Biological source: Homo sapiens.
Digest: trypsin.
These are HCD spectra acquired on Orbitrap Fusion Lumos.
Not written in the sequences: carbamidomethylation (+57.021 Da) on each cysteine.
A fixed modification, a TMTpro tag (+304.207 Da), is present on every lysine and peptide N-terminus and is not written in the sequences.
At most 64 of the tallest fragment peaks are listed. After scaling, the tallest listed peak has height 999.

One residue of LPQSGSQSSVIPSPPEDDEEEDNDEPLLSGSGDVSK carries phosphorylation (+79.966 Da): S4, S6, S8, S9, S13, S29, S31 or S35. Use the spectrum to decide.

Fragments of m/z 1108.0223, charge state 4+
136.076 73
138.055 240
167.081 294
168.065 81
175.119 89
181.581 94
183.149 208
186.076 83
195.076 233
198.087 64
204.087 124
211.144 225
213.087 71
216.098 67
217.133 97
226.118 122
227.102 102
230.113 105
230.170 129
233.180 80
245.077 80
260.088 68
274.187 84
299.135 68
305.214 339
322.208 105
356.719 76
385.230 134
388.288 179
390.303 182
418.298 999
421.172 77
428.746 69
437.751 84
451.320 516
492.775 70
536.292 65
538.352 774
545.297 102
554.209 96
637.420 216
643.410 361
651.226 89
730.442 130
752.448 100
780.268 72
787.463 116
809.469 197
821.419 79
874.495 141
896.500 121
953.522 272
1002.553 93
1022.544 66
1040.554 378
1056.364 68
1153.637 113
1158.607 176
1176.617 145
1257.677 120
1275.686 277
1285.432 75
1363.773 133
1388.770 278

Site = S13; peptide = LPQSGSQSSVIPS[Phospho]PPEDDEEEDNDEPLLSGSGDVSK. ion(s): b9 at 1176.617, b10 at 1275.686 and b11 at 1388.770 | fits: S13 | does not fit: S9. Modification at S13 explains b9 at 1176.617, b10 at 1275.686 and b11 at 1388.770; modification at S8 does not. Looking at b9 at 1176.617, b10 at 1275.686 and b11 at 1388.770, the match is with S13, not with S6.

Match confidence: very high
Peak labels:
| m/z | ion |
|---|---|
| 183.149 | IP-CO internal |
| 198.087 | QS-H2O internal |
| 211.144 | IP internal |
| 216.098 | QS internal |
| 226.118 | PQ internal |
| 227.102 | PE internal |
| 245.077 | ED internal |
| 260.088 | SGD internal |
| 305.214 | whole tag |
| 390.303 | a1 |
| 418.298 | b1 |
| 451.320 | y1 |
| 538.352 | y2 |
| 554.209 | PPEDD internal |
| 637.420 | y3 |
| 643.410 | b3 |
| 730.442 | b4 |
| 752.448 | y4 |
| 787.463 | b5 |
| 809.469 | y5 |
| 874.495 | b6 |
| 896.500 | y6 |
| 953.522 | y7 |
| 1002.553 | b7 |
| 1022.544 | y8-H2O |
| 1040.554 | y8 |
| 1153.637 | y9 |
| 1158.607 | b9-H2O |
| 1176.617 | b9 |
| 1257.677 | b10-H2O |
| 1275.686 | b10 |
| 1363.773 | y11 |
| 1388.770 | b11 |